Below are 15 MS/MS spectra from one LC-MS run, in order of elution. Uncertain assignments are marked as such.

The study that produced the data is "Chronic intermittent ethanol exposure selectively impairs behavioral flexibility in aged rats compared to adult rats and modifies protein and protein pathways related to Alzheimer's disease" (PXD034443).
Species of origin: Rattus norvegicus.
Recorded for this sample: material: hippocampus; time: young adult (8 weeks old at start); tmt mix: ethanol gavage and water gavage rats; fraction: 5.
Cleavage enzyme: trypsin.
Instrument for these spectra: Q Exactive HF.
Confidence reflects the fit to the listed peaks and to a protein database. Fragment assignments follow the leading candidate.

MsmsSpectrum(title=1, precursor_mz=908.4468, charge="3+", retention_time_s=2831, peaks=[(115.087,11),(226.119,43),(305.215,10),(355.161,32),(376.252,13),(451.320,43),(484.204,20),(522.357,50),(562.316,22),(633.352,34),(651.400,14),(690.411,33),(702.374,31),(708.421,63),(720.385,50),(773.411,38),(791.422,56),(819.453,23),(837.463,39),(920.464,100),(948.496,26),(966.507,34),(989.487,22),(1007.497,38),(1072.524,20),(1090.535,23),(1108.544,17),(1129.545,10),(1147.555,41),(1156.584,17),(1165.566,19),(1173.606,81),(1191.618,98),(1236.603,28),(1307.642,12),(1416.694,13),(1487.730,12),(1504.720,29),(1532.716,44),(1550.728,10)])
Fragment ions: 226.119 int PQ, 305.215 tag ion, 355.161 int PQE, 376.252 b1, 451.320 y1, 484.204 int PQEE, 522.357 y2, 562.316 b3, 633.352 b4, 651.400 y3, 690.411 y4-18, 702.374 b5-18, 708.421 y4, 720.385 b5, 773.411 b6-18, 791.422 b6, 819.453 y5-18, 837.463 y5, 920.464 b7, 948.496 y6-18, 966.507 y6, 989.487 b8-18, 1007.497 b8, 1090.535 b9-18, 1108.544 b9, 1147.555 b10-18, 1165.566 b10, 1173.606 y8-18, 1191.618 y8, 1236.603 b11, 1307.642 b12, 1416.694 y11, 1487.730 y12, 1504.720 a15, 1532.716 b15
Putative IDs:
1. [TMTpro]-AGEASAESTGAAD[Dehydrated]GAPQEEGEAK[TMTpro] (prob. 0.60)
2. [TMTpro]-AGEASAESTGAADGAPQE[Dehydrated]EGEAK[TMTpro] (prob. 0.20)
The site of the modification is ambiguous.

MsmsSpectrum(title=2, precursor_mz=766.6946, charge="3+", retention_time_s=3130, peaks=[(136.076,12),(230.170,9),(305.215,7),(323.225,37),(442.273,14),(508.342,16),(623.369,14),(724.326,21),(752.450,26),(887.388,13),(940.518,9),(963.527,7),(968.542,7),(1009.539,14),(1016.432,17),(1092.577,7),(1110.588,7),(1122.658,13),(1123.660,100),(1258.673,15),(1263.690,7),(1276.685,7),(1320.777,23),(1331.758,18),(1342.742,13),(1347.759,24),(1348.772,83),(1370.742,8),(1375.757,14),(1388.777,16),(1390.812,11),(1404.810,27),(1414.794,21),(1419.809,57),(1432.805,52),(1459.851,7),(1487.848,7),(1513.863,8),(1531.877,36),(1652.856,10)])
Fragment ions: 136.076 imm(Y), 305.215 tag ion, 508.342 y2, 623.369 y3, 724.326 b4, 887.388 b5, 1016.432 b6
Putative IDs:
1. [TMTpro]-DSGC[Carbamidomethyl]YESSENLEN[Deamidated]GK[TMTpro] (prob. 0.85)

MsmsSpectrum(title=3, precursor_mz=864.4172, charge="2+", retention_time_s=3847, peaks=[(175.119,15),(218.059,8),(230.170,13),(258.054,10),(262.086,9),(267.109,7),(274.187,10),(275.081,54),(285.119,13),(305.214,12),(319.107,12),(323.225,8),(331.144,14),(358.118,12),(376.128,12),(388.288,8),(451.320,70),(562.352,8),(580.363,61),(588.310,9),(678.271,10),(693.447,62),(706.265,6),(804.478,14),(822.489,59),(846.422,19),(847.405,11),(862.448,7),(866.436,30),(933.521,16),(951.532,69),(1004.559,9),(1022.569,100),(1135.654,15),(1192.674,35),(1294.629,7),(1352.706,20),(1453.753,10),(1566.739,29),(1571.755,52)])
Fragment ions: 218.059 int C[Carbamidomethyl]G, 258.054 b2-17, 262.086 int C[Carbamidomethyl]T, 275.081 b2, 305.214 tag ion, 319.107 int TC[Carbamidomethyl]G, 331.144 int C[Carbamidomethyl]GL, 358.118 b3-18, 376.128 b3, 451.320 y1, 562.352 y2-18, 580.363 y2, 678.271 a6, 693.447 y3, 706.265 b6, 804.478 y4-18, 822.489 y4, 933.521 y5-18, 951.532 y5, 1004.559 y6-18, 1022.569 y6, 1135.654 y7, 1192.674 y8, 1352.706 y9, 1453.753 y10
Putative IDs:
1. NC[Carbamidomethyl]TC[Carbamidomethyl]GLAEELEK[TMTpro] (prob. 0.99)

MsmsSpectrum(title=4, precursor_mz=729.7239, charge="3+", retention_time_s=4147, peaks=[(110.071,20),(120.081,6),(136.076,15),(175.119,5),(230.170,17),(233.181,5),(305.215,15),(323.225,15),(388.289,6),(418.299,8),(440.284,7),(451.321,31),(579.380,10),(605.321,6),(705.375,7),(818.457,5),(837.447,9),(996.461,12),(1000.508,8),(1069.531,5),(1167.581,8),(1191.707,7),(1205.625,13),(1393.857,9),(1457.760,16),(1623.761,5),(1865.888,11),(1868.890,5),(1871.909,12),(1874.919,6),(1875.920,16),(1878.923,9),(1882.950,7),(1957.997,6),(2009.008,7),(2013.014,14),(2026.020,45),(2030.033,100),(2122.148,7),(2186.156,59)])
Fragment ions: 136.076 imm(Y), 305.215 tag ion, 418.299 b1, 451.321 y1, 579.380 y2, 837.447 b5, 1000.508 b6, 1069.531 b7-18
Putative IDs:
1. [TMTpro]-LM[Oxidation]SQGYSYQDIQK[TMTpro] as its M+2 isotope (prob. 0.75)

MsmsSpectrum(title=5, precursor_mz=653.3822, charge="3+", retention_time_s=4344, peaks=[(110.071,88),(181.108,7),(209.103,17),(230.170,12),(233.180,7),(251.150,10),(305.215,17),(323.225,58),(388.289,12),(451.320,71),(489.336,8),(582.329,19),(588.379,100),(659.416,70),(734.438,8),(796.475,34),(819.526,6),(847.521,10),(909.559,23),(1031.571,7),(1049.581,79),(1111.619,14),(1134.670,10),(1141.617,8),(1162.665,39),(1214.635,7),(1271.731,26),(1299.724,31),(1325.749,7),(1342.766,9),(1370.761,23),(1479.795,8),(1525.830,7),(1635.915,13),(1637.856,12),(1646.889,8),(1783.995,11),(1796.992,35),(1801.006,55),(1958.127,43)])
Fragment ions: 110.071 imm(H), 181.108 int HA-28, 209.103 int HA, 251.150 int LH, 305.215 tag ion, 451.320 y1, 588.379 y2, 659.416 y3, 734.438 b5, 796.475 y4, 819.526 a6, 847.521 b6, 909.559 y5, 1031.571 b8-18, 1049.581 b8, 1111.619 y7, 1134.670 a9, 1162.665 b9, 1271.731 a10, 1299.724 b10, 1325.749 y9, 1342.766 a11, 1370.761 b11, 1958.127 precursor
Putative IDs:
1. [TMTpro]-GALSTLSDLHAHK[TMTpro] (prob. 0.99)

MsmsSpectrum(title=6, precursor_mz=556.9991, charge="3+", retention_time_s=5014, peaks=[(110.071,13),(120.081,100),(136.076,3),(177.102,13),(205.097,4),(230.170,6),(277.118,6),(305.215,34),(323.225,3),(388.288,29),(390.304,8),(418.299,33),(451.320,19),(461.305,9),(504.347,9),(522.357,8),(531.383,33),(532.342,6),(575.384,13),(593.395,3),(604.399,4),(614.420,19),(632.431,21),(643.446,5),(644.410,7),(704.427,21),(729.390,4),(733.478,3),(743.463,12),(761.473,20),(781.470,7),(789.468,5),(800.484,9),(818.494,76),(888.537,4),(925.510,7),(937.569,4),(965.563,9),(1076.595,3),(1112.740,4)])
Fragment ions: 120.081 imm(F), 177.102 int GF-28, 205.097 int GF, 305.215 tag ion, 390.304 a1, 418.299 b1, 451.320 y1, 504.347 y2-18, 522.357 y2, 531.383 b2, 575.384 y3-18, 593.395 y3, 614.420 b3-18, 632.431 b3, 704.427 y4, 733.478 a4, 743.463 b4-18, 761.473 b4, 800.484 b5-18, 818.494 b5, 937.569 a6, 965.563 b6, 1076.595 b7
Putative IDs:
1. [TMTpro]-IITEGFE[Dehydrated]AAK[TMTpro] (prob. 0.90)

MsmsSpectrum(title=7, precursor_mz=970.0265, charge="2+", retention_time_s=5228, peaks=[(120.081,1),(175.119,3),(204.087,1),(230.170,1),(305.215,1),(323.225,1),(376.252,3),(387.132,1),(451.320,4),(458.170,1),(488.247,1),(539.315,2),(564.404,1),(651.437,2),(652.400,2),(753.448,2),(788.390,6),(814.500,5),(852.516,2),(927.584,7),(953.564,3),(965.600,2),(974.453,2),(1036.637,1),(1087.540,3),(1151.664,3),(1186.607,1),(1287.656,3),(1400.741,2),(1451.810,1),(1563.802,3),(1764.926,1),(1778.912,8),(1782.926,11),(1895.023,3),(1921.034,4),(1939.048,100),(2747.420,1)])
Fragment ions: 175.119 y1, 305.215 tag ion, 376.252 b1, 488.247 y4, 539.315 b2, 652.400 b3, 753.448 b4, 788.390 y7, 852.516 b5, 965.600 b6, 974.453 y9, 1036.637 b7, 1087.540 y10, 1151.664 b8, 1186.607 y11, 1287.656 y12, 1400.741 y13, 1451.810 b11, 1563.802 y14, 1764.926 b14, 1939.048 precursor
Putative IDs:
1. [TMTpro]-AYLTVLADQATPTN[Deamidated]R (prob. 0.95)

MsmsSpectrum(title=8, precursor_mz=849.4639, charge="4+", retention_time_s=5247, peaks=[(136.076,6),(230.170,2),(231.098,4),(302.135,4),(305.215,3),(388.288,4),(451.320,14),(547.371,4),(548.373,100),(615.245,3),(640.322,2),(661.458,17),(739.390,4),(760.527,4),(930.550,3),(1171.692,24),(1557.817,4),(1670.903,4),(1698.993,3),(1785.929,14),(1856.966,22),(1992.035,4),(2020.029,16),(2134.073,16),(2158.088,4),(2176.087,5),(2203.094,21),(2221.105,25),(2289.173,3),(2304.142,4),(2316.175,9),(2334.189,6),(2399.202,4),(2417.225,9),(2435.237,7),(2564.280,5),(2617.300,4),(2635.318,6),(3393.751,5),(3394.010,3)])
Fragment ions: 136.076 imm(Y), 231.098 int TE, 302.135 int TEA, 305.215 tag ion, 451.320 y1, 548.373 y2, 615.245 int PEC[Carbamidomethyl]LD, 640.322 b5, 661.458 y3, 739.390 b6, 760.527 y4, 1171.692 b7, 1557.817 b10, 1670.903 b11, 1785.929 b12, 1856.966 b13, 1992.035 a14, 2020.029 b14, 2134.073 b15, 2203.094 b16-18, 2221.105 b16, 2316.175 b17-18, 2334.189 b17, 2417.225 b18-18, 2435.237 b18, 2564.280 b19, 2617.300 b20-18, 2635.318 b20
Putative IDs:
1. IQFHNVK[TMTpro]PEC[Carbamidomethyl]LDAYNSLTEAVLPK[TMTpro] (prob. 0.99)

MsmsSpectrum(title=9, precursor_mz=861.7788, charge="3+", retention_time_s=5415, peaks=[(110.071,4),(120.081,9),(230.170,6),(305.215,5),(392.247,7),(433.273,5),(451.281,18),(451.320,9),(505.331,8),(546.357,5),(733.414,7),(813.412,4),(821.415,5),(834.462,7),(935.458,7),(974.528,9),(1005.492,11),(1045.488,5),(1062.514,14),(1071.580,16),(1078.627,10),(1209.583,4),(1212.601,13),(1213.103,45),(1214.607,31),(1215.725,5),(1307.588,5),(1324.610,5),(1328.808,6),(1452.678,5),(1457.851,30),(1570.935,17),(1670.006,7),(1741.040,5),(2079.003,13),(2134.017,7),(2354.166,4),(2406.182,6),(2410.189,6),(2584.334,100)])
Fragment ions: 305.215 tag ion, 392.247 b1, 451.320 y1, 505.331 b2, 813.412 y4, 2079.003 y16
Putative IDs:
1. [TMTpro]-SLPSVETLGC[Carbamidomethyl]TSVIC[Carbamidomethyl]SDK[TMTpro] and a sodium ion in place of a proton (+21.982 Da), position not fixed by the fragments (prob. 0.35)

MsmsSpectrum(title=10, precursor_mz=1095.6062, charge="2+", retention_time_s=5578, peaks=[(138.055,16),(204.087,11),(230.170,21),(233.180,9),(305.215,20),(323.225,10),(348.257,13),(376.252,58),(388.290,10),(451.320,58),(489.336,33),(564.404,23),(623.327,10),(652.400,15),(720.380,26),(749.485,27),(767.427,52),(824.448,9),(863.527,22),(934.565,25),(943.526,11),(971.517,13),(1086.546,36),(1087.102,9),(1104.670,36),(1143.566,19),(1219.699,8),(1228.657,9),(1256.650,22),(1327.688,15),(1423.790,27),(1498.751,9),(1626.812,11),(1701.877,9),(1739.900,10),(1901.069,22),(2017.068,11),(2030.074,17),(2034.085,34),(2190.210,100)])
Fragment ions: 305.215 tag ion, 348.257 a1, 376.252 b1, 451.320 y1, 489.336 b2, 564.404 y2, 652.400 b3, 749.485 y4, 767.427 b4, 824.448 b5, 863.527 y5, 934.565 y6, 943.526 a6, 971.517 b6, 1086.546 b7, 1087.102 precursor-17^2+, 1104.670 y8, 1143.566 b8, 1219.699 y9, 1228.657 a9, 1256.650 b9, 1327.688 b10, 1423.790 y11, 1498.751 b12, 1626.812 b13, 1701.877 y13, 1739.900 b14, 2190.210 precursor
Putative IDs:
1. [TMTpro]-AIYDGFDGLANGQIK[TMTpro] (prob. 0.99)

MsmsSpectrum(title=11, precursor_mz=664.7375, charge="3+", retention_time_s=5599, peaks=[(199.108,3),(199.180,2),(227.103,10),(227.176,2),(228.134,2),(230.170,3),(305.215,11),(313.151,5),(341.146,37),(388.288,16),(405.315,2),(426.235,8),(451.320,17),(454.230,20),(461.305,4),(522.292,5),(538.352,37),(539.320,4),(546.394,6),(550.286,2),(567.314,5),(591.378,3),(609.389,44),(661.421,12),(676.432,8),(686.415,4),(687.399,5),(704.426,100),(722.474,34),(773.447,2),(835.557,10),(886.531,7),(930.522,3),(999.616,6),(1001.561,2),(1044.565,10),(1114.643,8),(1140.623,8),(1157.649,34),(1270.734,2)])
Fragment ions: 305.215 tag ion, 451.320 y1, 546.394 y2-18, 722.474 y4, 835.557 y5, 930.522 b6-17, 1044.565 b7, 1140.623 b8-17, 1157.649 b8, 1270.734 b9
Putative IDs:
1. [TMTpro]-LSSLNQD[Dehydrated]LLSALK[TMTpro] (prob. 0.25)
2. [TMTpro]-LS[Dehydrated]SLNQDLLSALK[TMTpro] (prob. 0.05)
3. [TMTpro]-LSS[Dehydrated]LNQDLLSALK[TMTpro] (prob. 0.05)
The site of the modification is ambiguous.

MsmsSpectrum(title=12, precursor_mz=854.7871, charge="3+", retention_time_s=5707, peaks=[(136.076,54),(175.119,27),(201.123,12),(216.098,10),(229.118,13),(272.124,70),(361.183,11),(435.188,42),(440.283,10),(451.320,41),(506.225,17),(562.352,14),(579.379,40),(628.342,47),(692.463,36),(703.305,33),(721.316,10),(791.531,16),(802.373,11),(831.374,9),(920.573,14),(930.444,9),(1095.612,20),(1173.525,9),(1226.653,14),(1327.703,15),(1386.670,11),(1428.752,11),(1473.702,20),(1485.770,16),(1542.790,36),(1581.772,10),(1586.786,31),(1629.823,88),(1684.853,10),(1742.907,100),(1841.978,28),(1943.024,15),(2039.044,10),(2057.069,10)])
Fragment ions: 272.124 b3, 451.320 y1, 562.352 y2-17, 579.379 y2, 692.463 y3, 791.531 y4, 831.374 b8, 920.573 y5, 930.444 b9, 1173.525 b12
Putative IDs:
1. EAALTSEEVGADLEQVEVLQK[TMTpro] (prob. 0.90)

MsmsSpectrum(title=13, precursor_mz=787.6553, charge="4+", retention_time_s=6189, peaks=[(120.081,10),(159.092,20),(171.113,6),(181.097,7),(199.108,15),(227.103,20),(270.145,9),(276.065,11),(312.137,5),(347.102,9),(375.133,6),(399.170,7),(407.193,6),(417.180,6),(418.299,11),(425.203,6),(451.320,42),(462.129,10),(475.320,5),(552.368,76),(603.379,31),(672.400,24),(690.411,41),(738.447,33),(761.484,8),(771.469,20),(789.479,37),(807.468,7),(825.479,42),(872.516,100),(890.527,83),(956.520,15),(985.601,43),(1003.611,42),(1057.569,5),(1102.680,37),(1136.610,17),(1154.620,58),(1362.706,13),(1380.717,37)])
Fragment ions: 120.081 imm(F), 159.092 imm(W), 171.113 int PT-28, 181.097 int PT-18, 199.108 int PT, 227.103 int PE, 276.065 int C[Carbamidomethyl]D, 347.102 int C[Carbamidomethyl]DA, 375.133 int VC[Carbamidomethyl]D, 417.180 int DGFP, 418.299 b1, 425.203 int PEPT, 451.320 y1, 462.129 int C[Carbamidomethyl]DAD, 475.320 b2, 552.368 y2, 603.379 b3, 672.400 b4-18, 690.411 b4, 738.447 y3, 761.484 a5, 771.469 b5-18, 789.479 b5, 807.468 y4-18, 825.479 y4, 872.516 b6-18, 890.527 b6, 956.520 y5, 985.601 b7-18, 1003.611 b7, 1057.569 y6, 1102.680 b8, 1136.610 y7-18, 1154.620 y7, 1362.706 y9-18, 1380.717 y9
Putative IDs:
1. [TMTpro]-LGQSVTLVC[Carbamidomethyl]DADGFPEPTMSWTK[TMTpro] (prob. 0.99)

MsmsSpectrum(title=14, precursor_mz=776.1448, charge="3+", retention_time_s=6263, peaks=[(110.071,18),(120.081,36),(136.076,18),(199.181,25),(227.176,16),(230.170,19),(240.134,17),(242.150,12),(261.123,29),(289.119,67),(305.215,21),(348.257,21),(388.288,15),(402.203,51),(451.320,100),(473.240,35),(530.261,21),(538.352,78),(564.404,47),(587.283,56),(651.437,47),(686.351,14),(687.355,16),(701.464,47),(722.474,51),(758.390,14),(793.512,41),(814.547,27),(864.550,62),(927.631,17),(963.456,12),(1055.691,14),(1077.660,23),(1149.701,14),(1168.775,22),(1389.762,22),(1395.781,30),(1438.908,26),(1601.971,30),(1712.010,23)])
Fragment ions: 110.071 imm(H), 136.076 imm(Y), 199.181 a2, 227.176 b2, 305.215 tag ion, 451.320 y1, 564.404 y2, 701.464 y3, 814.547 y4, 927.631 y5, 1055.691 y6, 1168.775 y7, 1438.908 y10, 1601.971 y11
Putative IDs:
1. LLGTVIQYGNVIQLLHLK[TMTpro] (prob. 0.99)

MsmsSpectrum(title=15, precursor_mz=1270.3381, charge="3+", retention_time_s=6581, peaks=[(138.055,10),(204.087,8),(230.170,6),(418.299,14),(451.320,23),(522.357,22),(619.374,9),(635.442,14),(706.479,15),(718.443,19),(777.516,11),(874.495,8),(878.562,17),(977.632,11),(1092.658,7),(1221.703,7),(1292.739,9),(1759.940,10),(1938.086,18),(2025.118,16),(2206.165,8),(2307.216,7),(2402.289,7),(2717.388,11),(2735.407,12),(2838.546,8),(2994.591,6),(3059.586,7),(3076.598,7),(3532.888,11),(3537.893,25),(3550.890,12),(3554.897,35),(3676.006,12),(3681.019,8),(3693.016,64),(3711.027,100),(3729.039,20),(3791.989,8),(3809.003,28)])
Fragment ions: 451.320 y1, 522.357 y2, 635.442 y3, 1221.703 y7, 1292.739 b9, 2206.165 y17-18, 2717.388 b22-18, 2735.407 b22, 3809.003 precursor
Putative IDs:
1. [TMTpro]-GRRPESHAPH[Carbamidomethyl]VPNQPSEAAAHFYFELAK[TMTpro] (prob. 0.15)
2. [TMTpro]-GRRPESHAPHVPNQPSEAAAH[Carbamidomethyl]FYFELAK[TMTpro] (prob. 0.15)
3. [TMTpro]-GRRPESH[Carbamidomethyl]APHVPNQPSEAAAHFYFELAK[TMTpro] (prob. 0.05)
The site of the modification is ambiguous.